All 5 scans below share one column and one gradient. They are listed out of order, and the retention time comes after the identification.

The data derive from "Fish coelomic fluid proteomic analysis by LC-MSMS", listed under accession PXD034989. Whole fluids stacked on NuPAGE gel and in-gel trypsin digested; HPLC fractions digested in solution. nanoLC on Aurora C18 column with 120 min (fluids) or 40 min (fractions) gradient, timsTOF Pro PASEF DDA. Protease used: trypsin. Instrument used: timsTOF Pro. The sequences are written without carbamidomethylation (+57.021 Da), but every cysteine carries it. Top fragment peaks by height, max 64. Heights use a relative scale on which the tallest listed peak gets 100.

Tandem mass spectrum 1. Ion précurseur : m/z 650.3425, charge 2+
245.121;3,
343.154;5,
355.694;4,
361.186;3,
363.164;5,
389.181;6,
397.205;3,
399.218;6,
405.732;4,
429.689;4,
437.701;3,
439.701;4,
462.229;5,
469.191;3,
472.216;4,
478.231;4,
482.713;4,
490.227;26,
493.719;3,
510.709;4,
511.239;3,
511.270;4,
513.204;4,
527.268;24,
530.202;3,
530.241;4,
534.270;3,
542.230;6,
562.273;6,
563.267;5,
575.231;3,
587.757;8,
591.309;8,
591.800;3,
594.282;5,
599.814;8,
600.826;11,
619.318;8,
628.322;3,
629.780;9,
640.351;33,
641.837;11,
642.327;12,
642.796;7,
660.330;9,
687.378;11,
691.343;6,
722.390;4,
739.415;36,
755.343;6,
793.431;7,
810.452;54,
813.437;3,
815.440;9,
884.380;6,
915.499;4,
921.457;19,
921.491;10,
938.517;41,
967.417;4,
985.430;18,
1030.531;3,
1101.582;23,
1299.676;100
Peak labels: 527.268 (y4), 640.351 (y5), 739.415 (y6), 810.452 (y7), 405.732 (y7++), 938.517 (y8), 1101.582 (y9), 599.814 (y10++), 490.227 (b4), 660.330 (b6), 245.121 (y2-NH3), 722.390 (y6-NH3), 793.431 (y7-NH3), 921.491 (y8-NH3), 591.309 (y10-NH3++), 472.216 (b4-H2O), 642.327 (b6-H2O), 641.837 (precursor-NH3++), 1299.676 (precursor), 363.164 (internal YQA), 389.181 (internal PYQ)
Suggested sequence: TPYQAVLQHSR
Confidence: 0.99
Eluted at 24.8 min

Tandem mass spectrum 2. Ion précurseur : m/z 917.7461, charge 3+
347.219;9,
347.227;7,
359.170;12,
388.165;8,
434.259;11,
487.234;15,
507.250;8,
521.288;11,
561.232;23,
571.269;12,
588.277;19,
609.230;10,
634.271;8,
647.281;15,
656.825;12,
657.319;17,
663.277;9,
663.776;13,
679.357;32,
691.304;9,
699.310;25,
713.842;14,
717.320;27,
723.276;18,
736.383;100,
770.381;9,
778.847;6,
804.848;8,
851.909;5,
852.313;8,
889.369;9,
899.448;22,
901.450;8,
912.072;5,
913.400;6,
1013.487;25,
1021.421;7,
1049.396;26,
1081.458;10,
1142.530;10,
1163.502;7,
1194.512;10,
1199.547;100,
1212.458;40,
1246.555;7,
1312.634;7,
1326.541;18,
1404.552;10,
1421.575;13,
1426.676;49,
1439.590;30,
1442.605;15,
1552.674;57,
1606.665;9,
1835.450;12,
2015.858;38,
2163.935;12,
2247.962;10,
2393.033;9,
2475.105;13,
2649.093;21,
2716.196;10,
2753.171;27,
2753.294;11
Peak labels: 347.227 (y3), 434.259 (y4), 521.288 (y5), 679.357 (y7), 736.383 (y8), 899.448 (y9), 1013.487 (y10), 507.250 (y10++), 1142.530 (y11), 1199.547 (y12), 1312.634 (y13), 656.825 (y13++), 1426.676 (y14), 713.842 (y14++), 770.381 (y15++), 851.909 (y16++), 2163.935 (y20), 2393.033 (y22), 1246.555 (y23++), 359.170 (b3), 487.234 (b4), 588.277 (b5), 717.320 (b6), 889.369 (b8), 1049.396 (b9), 1212.458 (b10), 1439.590 (b12), 1552.674 (b13), 2015.858 (b17), 2247.962 (y21-NH3), 2475.105 (y23-NH3), 699.310 (b6-H2O), 1421.575 (b12-H2O), 912.072 (precursor-NH3+++), 388.165 (internal CVQ)
Suggested sequence: VCVQTEGDCYINIGENYGGTSSVTK
Confidence: 0.99
Eluted at 64.9 min

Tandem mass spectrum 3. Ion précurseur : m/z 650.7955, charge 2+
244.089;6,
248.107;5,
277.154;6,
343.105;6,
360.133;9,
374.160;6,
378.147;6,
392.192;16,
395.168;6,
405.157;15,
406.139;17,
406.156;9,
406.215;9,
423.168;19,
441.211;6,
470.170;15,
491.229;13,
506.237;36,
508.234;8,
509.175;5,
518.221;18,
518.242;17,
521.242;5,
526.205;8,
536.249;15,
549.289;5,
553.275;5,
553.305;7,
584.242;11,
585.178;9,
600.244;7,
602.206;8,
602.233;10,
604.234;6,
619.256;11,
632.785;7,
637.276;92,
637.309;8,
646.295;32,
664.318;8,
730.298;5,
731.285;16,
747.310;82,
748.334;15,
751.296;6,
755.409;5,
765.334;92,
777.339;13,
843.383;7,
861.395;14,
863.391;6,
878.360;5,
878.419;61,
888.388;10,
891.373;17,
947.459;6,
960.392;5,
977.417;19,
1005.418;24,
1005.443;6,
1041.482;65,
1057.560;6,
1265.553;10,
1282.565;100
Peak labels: 392.192 (y3), 506.237 (y4), 637.276 (y5), 765.334 (y6), 878.419 (y7), 1041.482 (y8), 521.242 (y8++), 423.168 (b3), 536.249 (b4), 861.395 (y7-NH3), 405.157 (b3-H2O), 406.139 (b3-NH3), 518.242 (b4-H2O), 646.295 (b5-H2O), 777.339 (b6-H2O), 891.373 (b7-H2O), 1005.418 (b8-H2O), 395.168 (a3), 277.154 (internal YL), 360.133 (internal MNN)
Suggested sequence: QMYLQMNNMK
Confidence: 0.99
Eluted at 42.8 min

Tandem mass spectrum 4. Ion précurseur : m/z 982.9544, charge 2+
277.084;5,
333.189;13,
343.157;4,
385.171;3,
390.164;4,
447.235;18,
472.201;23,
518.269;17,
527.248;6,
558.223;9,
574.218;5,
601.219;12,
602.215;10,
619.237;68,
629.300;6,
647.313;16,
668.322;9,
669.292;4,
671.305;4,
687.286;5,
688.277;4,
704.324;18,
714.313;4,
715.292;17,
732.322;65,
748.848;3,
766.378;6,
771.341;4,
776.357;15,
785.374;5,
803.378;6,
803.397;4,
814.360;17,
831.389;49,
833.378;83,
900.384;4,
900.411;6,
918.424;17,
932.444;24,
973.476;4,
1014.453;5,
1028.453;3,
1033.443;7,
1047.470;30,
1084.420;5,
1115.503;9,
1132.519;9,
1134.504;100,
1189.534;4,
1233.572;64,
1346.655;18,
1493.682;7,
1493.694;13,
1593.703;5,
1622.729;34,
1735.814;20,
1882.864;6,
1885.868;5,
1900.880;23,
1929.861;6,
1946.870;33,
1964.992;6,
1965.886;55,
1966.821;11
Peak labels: 333.189 (y2), 447.235 (y3), 518.269 (y4), 647.313 (y5), 776.357 (y6), 833.378 (y7), 932.444 (y8), 1047.470 (y9), 1134.504 (y10), 1233.572 (y11), 1346.655 (y12), 1493.694 (y13), 1622.729 (y14), 1735.814 (y15), 343.157 (b3), 472.201 (b4), 619.237 (b5), 732.322 (b6), 831.389 (b7), 918.424 (b8), 1033.443 (b9), 1132.519 (b10), 1189.534 (b11), 629.300 (y5-H2O), 601.219 (b5-H2O), 602.215 (b5-NH3), 668.322 (b6-CH4SO), 714.313 (b6-H2O), 715.292 (b6-NH3), 814.360 (b7-NH3), 900.411 (b8-H2O), 704.324 (a6), 803.397 (a7), 277.084 (internal EM[Oxidation])
Suggested sequence: DNIEM[Oxidation]IVSDVGEEANWK
Confidence: 0.99
Eluted at 82.8 min

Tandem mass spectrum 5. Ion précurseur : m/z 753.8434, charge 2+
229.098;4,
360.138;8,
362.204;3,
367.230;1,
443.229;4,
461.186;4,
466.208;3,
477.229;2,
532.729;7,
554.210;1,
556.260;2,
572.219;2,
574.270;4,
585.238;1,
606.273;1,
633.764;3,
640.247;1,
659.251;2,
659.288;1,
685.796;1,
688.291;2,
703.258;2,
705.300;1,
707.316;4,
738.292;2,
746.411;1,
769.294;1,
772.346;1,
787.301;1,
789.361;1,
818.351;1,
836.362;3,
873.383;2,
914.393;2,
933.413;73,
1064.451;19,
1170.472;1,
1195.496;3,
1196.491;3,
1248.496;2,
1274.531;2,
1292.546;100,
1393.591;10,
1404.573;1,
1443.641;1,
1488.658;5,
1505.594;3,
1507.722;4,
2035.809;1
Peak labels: 362.204 (y3), 477.229 (y4), 606.273 (y5), 707.316 (y6), 836.362 (y7), 933.413 (y8), 1064.451 (y9), 532.729 (y9++), 1195.496 (y10), 1292.546 (y11), 1393.591 (y12), 443.229 (b4), 574.270 (b5), 818.351 (y7-H2O), 1274.531 (y11-H2O), 688.291 (y12-H2O++), 556.260 (b5-H2O), 229.098 (internal PM), 360.138 (internal PMM), 461.186 (internal TPMM), 572.219 (internal PETED), 659.251 (internal PETEDS), 1196.491 (y10 13C)
Suggested sequence: ITPMMPETEDSQK
Confidence: 0.99
Eluted at 36.2 min